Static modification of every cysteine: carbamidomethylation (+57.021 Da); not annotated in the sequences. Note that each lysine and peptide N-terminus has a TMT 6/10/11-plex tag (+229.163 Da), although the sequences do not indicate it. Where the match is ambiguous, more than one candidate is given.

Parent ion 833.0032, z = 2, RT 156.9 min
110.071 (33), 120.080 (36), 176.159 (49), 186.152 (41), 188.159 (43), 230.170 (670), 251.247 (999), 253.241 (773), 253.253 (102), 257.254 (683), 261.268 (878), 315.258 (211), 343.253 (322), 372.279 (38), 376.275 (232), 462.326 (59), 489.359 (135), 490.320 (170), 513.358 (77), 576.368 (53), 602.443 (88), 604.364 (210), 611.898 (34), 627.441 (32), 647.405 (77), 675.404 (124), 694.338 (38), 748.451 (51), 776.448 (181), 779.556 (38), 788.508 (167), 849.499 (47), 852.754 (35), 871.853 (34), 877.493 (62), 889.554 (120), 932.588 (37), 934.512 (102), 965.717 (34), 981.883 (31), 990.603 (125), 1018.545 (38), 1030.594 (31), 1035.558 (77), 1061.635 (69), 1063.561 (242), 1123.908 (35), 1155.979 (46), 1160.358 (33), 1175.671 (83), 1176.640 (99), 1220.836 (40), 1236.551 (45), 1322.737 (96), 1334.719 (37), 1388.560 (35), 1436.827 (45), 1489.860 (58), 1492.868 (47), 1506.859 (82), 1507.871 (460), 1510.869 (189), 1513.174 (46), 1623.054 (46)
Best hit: LFNATTGELLK (0.99)
Theoretical neutral mass: 1663.9915 Da
Mass error: +0.2 ppm
Matched intensity: 42%
Bonds covered: 10 of 10
Species: Mytilus galloprovincialis
Order not shown by the fragments: none
Ion assignments: 120.080 [immonium F]; 230.170 [intact tag]; 315.258 [a1]; 343.253 [b1]; 376.275 [y1]; 462.326 [a2]; 489.359 [y2]; 490.320 [b2]; 576.368 [a3]; 602.443 [y3]; 604.364 [b3]; 647.405 [a4]; 675.404 [b4]; 748.451 [a5]; 776.448 [b5]; 788.508 [y5]; 849.499 [a6]; 877.493 [b6]; 889.554 [y6]; 934.512 [b7]; 990.603 [y7]; 1035.558 [a8]; 1061.635 [y8]; 1063.561 [b8]; 1175.671 [y9]; 1176.640 [b9]; 1322.737 [y10]

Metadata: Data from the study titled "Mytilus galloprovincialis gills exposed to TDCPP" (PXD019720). Species of origin: Mytilus galloprovincialis. Experimental condition: run type: fraction series; material: gills; mixed conditions: control, solvent control (acetone) and TDCPP 10 µg/L at 7 and 28 days; extract: high pH reversed-phase peptide fraction; fraction: fraction 7. Proteins were digested with trypsin. These spectra were measured on LTQ Orbitrap Elite.